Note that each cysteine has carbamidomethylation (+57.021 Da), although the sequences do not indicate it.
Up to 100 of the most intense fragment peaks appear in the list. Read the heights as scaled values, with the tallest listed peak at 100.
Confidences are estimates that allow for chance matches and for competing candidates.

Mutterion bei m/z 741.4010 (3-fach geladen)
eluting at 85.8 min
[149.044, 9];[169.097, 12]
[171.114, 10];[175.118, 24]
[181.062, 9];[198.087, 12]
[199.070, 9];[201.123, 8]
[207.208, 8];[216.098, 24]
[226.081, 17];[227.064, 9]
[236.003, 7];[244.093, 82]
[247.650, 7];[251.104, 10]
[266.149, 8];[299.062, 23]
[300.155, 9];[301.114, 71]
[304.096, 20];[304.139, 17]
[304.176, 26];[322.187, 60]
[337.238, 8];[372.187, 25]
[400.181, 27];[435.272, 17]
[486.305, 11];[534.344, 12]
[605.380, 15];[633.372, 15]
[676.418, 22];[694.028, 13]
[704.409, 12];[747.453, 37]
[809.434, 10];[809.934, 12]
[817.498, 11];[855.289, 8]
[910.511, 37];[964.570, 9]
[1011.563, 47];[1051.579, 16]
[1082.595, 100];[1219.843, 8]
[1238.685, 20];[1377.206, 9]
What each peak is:
| m/z | ion |
|---|---|
| 175.118 | y1 |
| 486.305 | y4 |
| 633.372 | y5 |
| 704.409 | y6 |
| 817.498 | y7 |
| 964.570 | y8 |
| 1051.579 | y9 |
| 809.434 | y15^2 |
| 322.187 | b3 |
| 304.176 | b3-18 |
| 809.934 | y15^2 13C |
Top candidate: ALHPSVPAFGGHSFLAFPTLR (good)
Modified residues: none
Formula: C106H156N28O25
Calculated monoisotopic mass: 2221.1796 Da
Matched intensity: 21%
Backbone bonds with an ion: 9 of 20
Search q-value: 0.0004
Protein: Agrin (AGRN, A0A3Q1LTY7)
Species: Bos taurus
Neutral mass: 2221.181 Da

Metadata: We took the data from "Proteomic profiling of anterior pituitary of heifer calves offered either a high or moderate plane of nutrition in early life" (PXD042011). The sample material stems from Bos taurus. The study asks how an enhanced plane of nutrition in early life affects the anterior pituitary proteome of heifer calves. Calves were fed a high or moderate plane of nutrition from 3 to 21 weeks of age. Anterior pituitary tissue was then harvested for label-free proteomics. Sample details: material: anterior pituitary; time: 21 weeks of age. The protein sample was treated with trypsin for digestion. Spectra from Q Exactive HF, fragmentation method HCD.